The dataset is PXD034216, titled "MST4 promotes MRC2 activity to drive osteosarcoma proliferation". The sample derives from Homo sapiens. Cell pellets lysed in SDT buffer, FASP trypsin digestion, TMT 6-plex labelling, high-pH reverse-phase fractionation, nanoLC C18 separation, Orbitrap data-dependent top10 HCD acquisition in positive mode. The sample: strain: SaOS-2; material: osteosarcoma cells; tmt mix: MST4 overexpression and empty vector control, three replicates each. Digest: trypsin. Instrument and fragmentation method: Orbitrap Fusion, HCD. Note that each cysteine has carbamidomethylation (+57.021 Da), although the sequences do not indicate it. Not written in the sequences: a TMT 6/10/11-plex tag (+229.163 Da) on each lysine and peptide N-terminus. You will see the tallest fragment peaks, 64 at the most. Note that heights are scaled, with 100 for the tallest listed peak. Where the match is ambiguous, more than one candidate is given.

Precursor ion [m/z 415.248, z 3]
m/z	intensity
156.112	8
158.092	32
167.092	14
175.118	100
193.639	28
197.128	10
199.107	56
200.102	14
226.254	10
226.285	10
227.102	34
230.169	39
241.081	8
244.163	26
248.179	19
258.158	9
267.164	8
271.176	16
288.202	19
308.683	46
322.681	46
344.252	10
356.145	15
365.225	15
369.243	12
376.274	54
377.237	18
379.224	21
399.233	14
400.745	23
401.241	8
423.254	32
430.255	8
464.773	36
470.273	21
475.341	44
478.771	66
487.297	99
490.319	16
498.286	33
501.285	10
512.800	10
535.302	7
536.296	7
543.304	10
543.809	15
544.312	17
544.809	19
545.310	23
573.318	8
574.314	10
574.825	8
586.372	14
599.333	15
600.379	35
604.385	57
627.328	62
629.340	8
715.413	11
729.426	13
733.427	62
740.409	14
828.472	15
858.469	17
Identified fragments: 175.118 y(1) +R, 288.202 y(2) +I, 487.297 y(4) +AQ, 600.379 y(5) +L, 729.426 y(6) +E, 858.469 y(7) +E, 193.639 b(1)++ +R, 258.158 b(2)++ +E, 322.681 b(3)++ +E, 379.224 b(4)++ +L, 828.472 b(5) +A, 478.771 b(6)++ +Q, 158.092 y(1)-NH3, 271.176 y(2)-NH3, 399.233 y(3)-NH3, 470.273 y(4)-NH3, 498.286 b(2)-NH3, 627.328 b(3)-NH3, 740.409 b(4)-NH3, 200.102 internal AQ, 230.169 cleaved tag
Potential peptides:
* REELAQIR [99%]
PTMs: only the fixed ones | Chemical formula: C50[13C]4H95N16[15N]O16 | Monoisotopic mass: 1242.7247 Da | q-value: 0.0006 | Organism: Homo sapiens | Neutral mass: 1242.722 Da | Order not fixed by the main ion series: none